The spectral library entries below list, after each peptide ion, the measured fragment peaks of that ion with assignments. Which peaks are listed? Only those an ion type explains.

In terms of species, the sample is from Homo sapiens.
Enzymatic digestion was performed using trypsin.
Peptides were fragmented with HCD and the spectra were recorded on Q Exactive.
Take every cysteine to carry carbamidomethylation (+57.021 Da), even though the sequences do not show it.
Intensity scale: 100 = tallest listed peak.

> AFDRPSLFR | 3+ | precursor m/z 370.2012
86.097 14 <Imm-L/I>
112.087 3 <Imm-R-NH3>
120.081 100 <Imm-F>
158.092 4 <y1-NH3>
175.119 17 <y1>
191.118 40 <a2>
219.112 4 <b2>
263.102 1 <internal FD>
272.135 4 <internal DR>
305.161 3 <y2-NH3>
310.182 4 <y5++>
322.187 4 <y2>
379.717 4 <y6-NH3++>
388.231 48 <y6++>
419.203 3 <internal FDR>
435.273 1 <y3>
436.739 3 <y7-H2O++>
445.746 96 <y7++>
510.276 3 <y8-H2O++>
510.771 3 <y8-NH3++>
519.279 90 <y8++>
522.301 4 <y4>
601.348 1 <y5-H2O>
619.355 20 <y5>
Confidence in the match: 99%